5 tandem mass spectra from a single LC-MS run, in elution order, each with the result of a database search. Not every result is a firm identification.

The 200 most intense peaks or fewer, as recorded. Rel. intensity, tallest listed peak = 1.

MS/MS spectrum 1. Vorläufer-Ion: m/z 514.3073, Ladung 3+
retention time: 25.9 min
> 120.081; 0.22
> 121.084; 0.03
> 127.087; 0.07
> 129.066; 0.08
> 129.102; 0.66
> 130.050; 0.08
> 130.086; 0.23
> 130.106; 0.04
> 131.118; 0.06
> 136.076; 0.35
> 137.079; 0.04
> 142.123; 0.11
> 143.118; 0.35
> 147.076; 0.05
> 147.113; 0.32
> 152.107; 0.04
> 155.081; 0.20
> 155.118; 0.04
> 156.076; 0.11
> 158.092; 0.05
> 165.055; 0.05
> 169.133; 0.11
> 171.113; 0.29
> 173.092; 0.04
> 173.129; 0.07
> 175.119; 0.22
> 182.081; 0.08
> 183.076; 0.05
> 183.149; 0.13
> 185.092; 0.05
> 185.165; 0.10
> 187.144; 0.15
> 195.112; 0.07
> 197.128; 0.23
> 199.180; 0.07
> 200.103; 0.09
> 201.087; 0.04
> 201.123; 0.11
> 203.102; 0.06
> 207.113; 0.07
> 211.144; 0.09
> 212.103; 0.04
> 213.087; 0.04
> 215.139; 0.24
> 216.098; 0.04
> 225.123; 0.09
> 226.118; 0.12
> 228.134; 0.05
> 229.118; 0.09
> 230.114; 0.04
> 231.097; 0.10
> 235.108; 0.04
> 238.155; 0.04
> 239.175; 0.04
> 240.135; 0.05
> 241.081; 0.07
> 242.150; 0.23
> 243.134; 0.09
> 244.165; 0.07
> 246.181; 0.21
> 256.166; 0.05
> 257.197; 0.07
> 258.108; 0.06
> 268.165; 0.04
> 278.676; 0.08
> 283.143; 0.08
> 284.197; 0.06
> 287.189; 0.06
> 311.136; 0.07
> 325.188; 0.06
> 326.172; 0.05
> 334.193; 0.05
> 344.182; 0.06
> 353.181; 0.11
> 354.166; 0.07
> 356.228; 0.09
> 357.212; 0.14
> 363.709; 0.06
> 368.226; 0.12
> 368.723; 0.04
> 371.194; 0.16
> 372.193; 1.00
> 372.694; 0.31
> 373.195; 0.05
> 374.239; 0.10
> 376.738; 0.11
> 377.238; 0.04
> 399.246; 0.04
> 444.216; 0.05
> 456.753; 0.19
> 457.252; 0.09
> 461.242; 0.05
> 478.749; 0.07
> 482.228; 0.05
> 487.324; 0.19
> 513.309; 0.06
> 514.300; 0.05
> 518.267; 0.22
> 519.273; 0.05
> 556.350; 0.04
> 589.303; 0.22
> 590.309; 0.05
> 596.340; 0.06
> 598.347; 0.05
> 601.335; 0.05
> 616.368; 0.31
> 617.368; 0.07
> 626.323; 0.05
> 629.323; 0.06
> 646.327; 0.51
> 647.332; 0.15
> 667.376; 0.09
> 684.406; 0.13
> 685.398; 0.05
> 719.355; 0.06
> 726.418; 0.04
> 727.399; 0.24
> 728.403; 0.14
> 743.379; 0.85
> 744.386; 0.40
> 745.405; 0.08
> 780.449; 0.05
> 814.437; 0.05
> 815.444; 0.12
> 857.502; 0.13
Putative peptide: KKVEAQLQELQVK
Posterior probability: 99%
Lower-ranked matches: nothing close
Protein's organism: Mus musculus; Residues the ladder does not order: V3-A5
Annotated peaks: 129.102 = b(2)++, 130.086 = y(1)-NH3, 147.113 = y(1), 244.165 = y(4)++, 246.181 = y(2), 257.197 = b(2), 278.676 = b(5)++, 334.193 = b(6)-NH3++, 353.181 = int. LQE-H2O, 356.228 = y(3)-H2O, 357.212 = y(3)-NH3, 363.709 = y(6)-H2O++, 371.194 = int. LQE, 374.239 = y(3), 399.246 = b(7)++, 487.324 = y(4), 556.350 = b(5), 616.368 = y(5), 617.368 = y(5) isotope, 667.376 = b(6)-NH3, 684.406 = b(6), 726.418 = y(6)-H2O, 727.399 = y(6)-NH3, 728.403 = y(6)-NH3 isotope, 857.502 = y(7)

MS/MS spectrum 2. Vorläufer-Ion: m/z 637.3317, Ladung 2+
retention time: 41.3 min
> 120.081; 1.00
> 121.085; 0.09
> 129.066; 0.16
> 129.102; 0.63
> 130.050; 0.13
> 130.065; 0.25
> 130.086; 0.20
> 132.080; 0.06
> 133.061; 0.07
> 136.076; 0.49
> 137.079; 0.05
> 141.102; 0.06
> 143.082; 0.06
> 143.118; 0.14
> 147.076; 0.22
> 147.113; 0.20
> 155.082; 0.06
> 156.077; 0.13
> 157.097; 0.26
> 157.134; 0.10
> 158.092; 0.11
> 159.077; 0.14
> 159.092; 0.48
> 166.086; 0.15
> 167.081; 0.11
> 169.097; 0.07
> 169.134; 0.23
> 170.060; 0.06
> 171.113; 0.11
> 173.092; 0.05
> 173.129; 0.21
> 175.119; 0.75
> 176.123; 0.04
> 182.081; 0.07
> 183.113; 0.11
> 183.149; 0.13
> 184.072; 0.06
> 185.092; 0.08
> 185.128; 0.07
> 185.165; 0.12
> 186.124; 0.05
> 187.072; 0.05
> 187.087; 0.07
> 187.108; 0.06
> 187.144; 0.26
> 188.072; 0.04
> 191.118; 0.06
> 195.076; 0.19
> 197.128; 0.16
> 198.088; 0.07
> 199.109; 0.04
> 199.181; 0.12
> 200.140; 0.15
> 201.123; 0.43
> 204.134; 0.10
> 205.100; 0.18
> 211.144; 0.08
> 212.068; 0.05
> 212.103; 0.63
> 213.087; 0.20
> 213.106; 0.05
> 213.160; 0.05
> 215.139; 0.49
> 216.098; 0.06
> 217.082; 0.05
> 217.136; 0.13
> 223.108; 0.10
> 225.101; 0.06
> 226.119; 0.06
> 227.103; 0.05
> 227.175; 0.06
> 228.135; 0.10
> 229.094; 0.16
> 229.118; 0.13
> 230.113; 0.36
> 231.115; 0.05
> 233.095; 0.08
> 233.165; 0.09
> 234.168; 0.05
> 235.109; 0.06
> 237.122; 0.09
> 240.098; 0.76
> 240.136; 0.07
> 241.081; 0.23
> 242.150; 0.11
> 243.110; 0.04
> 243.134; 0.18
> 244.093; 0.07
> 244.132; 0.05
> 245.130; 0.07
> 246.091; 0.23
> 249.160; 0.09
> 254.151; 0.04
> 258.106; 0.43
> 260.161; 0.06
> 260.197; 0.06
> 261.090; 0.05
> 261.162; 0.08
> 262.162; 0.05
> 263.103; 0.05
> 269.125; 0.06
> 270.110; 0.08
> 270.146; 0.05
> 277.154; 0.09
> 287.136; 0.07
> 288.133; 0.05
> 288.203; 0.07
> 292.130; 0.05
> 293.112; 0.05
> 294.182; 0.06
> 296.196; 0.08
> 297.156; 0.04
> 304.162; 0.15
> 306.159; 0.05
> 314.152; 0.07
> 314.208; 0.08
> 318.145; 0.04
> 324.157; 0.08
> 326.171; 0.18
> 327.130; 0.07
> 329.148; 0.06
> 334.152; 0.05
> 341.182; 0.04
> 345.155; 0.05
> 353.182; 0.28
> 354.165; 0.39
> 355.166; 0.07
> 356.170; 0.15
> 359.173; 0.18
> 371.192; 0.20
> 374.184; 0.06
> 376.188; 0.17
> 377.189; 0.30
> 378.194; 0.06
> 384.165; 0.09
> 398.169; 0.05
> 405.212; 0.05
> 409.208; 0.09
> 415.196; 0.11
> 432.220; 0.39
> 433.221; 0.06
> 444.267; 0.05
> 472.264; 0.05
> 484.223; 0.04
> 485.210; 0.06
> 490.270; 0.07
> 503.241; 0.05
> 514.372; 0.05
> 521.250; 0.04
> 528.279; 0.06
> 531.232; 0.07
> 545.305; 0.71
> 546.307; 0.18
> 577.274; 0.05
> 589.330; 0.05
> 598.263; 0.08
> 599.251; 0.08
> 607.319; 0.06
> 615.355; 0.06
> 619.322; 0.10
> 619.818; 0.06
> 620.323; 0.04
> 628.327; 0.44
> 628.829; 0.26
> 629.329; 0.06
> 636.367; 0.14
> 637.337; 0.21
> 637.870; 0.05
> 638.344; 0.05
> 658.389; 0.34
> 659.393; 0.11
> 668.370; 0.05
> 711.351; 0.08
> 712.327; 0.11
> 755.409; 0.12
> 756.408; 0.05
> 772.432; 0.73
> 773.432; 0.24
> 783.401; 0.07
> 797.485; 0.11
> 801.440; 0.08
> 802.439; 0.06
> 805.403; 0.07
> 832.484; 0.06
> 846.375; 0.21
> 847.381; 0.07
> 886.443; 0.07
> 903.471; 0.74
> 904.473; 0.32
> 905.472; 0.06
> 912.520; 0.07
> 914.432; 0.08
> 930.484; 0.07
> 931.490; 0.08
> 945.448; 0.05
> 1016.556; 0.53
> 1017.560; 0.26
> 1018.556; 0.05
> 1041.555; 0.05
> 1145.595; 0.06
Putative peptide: QELEKQEELK
Posterior probability: 75%
Lower-ranked matches: nothing close
Annotated peaks: 129.102 = y(1)-H2O, 130.086 = y(1)-NH3, 147.113 = y(1), 230.113 = a(2), 231.115 = a(2) isotope, 240.098 = b(2)-H2O, 241.081 = b(2)-NH3, 258.106 = b(2), 260.197 = y(2), 306.159 = b(5)-NH3++, 353.182 = b(3)-H2O, 354.165 = b(3)-NH3, 355.166 = b(3)-NH3 isotope, 371.192 = b(3), 628.327 = b(5), 629.329 = b(5) isotope, 637.337 = prec++, 886.443 = y(7)-NH3, 903.471 = y(7), 904.473 = y(7) isotope, 905.472 = y(7) 2nd isotope, 1016.556 = y(8), 1017.560 = y(8) isotope, 1018.556 = y(8) 2nd isotope, 1145.595 = y(9)

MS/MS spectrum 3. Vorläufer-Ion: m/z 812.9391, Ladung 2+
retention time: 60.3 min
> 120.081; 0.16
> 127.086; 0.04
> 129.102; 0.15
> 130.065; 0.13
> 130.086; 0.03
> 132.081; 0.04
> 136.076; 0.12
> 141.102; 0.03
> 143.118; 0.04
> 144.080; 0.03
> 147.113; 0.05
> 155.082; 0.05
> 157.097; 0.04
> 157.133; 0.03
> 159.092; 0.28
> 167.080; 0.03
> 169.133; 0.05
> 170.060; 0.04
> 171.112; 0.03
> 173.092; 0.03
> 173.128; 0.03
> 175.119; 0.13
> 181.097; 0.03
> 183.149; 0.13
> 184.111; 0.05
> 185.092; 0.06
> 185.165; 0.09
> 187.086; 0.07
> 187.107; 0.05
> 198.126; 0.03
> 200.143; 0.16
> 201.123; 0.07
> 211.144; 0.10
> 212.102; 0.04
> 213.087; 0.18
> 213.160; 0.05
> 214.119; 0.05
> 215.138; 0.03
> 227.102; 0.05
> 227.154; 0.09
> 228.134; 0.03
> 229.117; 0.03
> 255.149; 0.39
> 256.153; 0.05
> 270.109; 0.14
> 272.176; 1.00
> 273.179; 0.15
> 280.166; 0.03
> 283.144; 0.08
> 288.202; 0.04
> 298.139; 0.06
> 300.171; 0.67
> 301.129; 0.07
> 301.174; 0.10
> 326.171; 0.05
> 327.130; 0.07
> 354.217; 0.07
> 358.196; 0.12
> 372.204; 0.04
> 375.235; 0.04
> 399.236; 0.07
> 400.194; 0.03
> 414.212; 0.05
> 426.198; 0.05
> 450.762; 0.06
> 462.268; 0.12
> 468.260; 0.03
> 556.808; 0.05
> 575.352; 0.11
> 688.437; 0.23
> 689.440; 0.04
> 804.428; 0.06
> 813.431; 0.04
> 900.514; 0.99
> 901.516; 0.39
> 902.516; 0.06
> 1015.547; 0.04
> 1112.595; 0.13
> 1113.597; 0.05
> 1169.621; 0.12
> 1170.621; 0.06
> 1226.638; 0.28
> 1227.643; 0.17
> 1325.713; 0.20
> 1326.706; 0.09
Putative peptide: WLVGGPDPDLLSSIR
Posterior probability: 99%
Lower-ranked matches: nothing close
Protein's organism: Mus musculus; Residues the ladder does not order: W1-L2, P8-D9
Annotated peaks: 127.086 = int. GP-CO, 129.102 = int. VG-CO, 155.082 = int. GP, 157.097 = int. VG, 159.092 = imm W, 173.128 = int. LS-CO, 175.119 = y(1), 185.092 = int. PD-CO, 185.165 = int. LV-CO, 201.123 = int. LS, 212.102 = int. GGP, 213.087 = int. PD, 213.160 = int. LV, 214.119 = int. VGG, 229.117 = int. DL, 270.109 = int. GPD, 272.176 = a(2), 273.179 = a(2) isotope, 288.202 = y(2), 300.171 = b(2), 301.174 = b(2) isotope, 326.171 = int. PDL, 327.130 = int. GGPD, 375.235 = y(3), 399.236 = b(3), 450.762 = y(8)++, 462.268 = y(4), 575.352 = y(5), 688.437 = y(6), 689.440 = y(6) isotope, 804.428 = prec-NH3++, 900.514 = y(8), 901.516 = y(8) isotope, 902.516 = y(8) 2nd isotope, 1015.547 = y(9), 1112.595 = y(10), 1113.597 = y(10) isotope, 1169.621 = y(11), 1170.621 = y(11) isotope, 1226.638 = y(12), 1227.643 = y(12) isotope, 1325.713 = y(13), 1326.706 = y(13) isotope

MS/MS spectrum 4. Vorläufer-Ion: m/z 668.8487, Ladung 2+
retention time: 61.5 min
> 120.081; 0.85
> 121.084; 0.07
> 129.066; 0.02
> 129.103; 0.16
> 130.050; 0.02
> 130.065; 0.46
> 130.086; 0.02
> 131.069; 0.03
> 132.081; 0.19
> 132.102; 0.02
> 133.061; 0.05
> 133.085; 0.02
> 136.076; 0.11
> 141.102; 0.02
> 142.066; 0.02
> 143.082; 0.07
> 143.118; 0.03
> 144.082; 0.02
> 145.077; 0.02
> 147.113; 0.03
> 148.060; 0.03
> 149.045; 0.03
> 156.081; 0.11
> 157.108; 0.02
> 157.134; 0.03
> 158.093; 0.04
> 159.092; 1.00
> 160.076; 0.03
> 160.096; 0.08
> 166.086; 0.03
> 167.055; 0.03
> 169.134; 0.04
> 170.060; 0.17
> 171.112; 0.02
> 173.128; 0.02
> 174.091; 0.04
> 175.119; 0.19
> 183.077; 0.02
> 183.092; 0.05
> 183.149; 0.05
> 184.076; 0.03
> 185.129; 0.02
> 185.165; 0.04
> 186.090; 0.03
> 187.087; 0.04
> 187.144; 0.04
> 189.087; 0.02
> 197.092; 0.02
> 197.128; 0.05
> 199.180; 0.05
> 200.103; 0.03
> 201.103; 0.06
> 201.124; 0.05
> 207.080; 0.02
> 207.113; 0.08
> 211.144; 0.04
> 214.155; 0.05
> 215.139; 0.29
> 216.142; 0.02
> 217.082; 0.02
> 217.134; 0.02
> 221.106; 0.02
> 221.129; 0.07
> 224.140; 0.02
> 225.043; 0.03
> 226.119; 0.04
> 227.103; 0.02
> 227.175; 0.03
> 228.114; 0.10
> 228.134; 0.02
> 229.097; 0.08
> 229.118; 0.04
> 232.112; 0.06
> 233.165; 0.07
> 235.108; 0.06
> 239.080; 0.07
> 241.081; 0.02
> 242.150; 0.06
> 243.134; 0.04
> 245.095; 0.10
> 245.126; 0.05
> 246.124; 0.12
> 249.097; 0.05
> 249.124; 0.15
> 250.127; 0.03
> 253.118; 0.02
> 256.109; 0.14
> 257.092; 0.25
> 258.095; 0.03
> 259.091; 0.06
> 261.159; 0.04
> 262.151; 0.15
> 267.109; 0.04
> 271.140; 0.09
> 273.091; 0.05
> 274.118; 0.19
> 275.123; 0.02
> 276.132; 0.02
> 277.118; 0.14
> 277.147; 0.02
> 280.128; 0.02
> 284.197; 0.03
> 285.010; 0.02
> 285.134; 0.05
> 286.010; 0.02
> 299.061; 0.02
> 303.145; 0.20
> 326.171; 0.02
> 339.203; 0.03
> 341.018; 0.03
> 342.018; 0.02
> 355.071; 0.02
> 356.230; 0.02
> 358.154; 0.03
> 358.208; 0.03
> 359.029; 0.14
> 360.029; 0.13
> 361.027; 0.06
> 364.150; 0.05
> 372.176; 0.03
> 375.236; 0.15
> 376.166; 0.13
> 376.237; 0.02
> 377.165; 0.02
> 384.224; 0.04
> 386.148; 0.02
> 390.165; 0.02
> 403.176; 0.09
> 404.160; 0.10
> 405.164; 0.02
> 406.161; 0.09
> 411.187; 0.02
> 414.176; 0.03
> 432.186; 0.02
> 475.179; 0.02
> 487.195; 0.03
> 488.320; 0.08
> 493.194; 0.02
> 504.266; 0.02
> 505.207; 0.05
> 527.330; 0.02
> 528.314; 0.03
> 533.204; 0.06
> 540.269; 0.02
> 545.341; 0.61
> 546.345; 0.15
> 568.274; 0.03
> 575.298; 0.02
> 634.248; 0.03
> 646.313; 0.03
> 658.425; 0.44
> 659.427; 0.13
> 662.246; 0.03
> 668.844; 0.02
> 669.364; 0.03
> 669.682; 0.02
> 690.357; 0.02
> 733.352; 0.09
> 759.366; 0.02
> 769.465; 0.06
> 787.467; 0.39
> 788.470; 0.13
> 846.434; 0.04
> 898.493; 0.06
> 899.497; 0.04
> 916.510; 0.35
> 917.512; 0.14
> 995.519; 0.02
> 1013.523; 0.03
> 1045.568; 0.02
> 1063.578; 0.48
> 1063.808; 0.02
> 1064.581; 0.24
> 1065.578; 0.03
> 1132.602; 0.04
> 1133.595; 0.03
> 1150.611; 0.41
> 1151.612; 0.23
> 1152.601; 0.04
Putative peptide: WSFEELGLLSR
Posterior probability: 99%
Lower-ranked matches: nothing close
Protein's organism: Mus musculus; Residues the ladder does not order: none
Annotated peaks: 120.081 = imm F, 121.084 = imm F isotope, 143.118 = int. LG-CO, 157.108 = y(1)-H2O, 158.093 = y(1)-NH3, 159.092 = imm W, 160.096 = imm W isotope, 171.112 = int. LG, 173.128 = int. LS-CO, 175.119 = y(1), 199.180 = int. LL-CO, 201.124 = int. LS, 207.113 = int. SF-CO, 215.139 = int. EL-CO, 216.142 = int. EL-CO isotope, 227.175 = int. LL, 235.108 = int. SF, 241.081 = int. EE-H2O, 243.134 = int. EL, 245.126 = y(2)-NH3, 246.124 = a(2), 249.124 = int. FE-CO, 250.127 = int. FE-CO isotope, 256.109 = b(2)-H2O, 259.091 = int. EE, 262.151 = y(2), 274.118 = b(2), 275.123 = b(2) isotope, 277.118 = int. FE, 284.197 = int. LGL, 358.208 = y(3)-NH3, 364.150 = int. SFE, 372.176 = int. EEL, 375.236 = y(3), 376.237 = y(3) isotope, 403.176 = b(3)-H2O, 406.161 = int. FEE, 488.320 = y(4), 493.194 = int. SFEE, 527.330 = y(5)-H2O, 528.314 = y(5)-NH3, 545.341 = y(5), 546.345 = y(5) isotope, 658.425 = y(6), 659.427 = y(6) isotope, 668.844 = prec++, 787.467 = y(7), 788.470 = y(7) isotope, 898.493 = y(8)-H2O, 899.497 = y(8)-H2O isotope, 916.510 = y(8), 917.512 = y(8) isotope, 1045.568 = y(9)-H2O, 1063.578 = y(9), 1064.581 = y(9) isotope, 1065.578 = y(9) 2nd isotope, 1132.602 = y(10)-H2O, 1133.595 = y(10)-H2O isotope, 1150.611 = y(10), 1151.612 = y(10) isotope

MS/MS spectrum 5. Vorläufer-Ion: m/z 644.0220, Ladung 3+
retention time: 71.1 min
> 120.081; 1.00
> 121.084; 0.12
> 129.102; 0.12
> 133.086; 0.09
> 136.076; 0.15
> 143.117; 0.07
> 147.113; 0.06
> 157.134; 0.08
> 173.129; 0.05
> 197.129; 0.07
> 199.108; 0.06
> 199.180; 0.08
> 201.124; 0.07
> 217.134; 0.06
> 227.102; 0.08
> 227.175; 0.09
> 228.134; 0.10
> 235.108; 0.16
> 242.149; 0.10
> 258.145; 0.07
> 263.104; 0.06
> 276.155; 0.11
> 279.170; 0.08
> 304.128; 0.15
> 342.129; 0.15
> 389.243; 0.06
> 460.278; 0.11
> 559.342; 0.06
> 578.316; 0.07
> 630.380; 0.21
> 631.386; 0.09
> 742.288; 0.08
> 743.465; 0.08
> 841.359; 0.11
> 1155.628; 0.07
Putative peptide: SSFLLNLPEDAIAVAIEK
Posterior probability: 90%
Lower-ranked matches: nothing close
Protein's organism: Mus musculus; Residues the ladder does not order: S1-L7, P8-A11
Annotated peaks: 120.081 = imm F, 121.084 = imm F isotope, 129.102 = y(1)-H2O, 147.113 = y(1), 199.108 = int. PE-CO, 199.180 = int. LL-CO, 227.102 = int. PE, 227.175 = int. LL, 228.134 = int. LN, 235.108 = int. SF, 242.149 = int. AVA, 258.145 = y(2)-H2O, 276.155 = y(2), 304.128 = b(3)-H2O, 342.129 = int. PED, 389.243 = y(3), 460.278 = y(4), 559.342 = y(5), 578.316 = y(11)++, 630.380 = y(6), 631.386 = y(6) isotope, 743.465 = y(7), 1155.628 = y(11)

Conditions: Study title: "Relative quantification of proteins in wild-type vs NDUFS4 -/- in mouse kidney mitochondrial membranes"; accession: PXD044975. The sample material stems from Mus musculus. Recorded for this sample: material: kidney mitochondrial membranes; genotype: Ndufs4 knockout (-/-); health: Leigh syndrome model; time: age 4-5 weeks. The peptides result from digestion with trypsin. Setup: Q Exactive HF, HCD.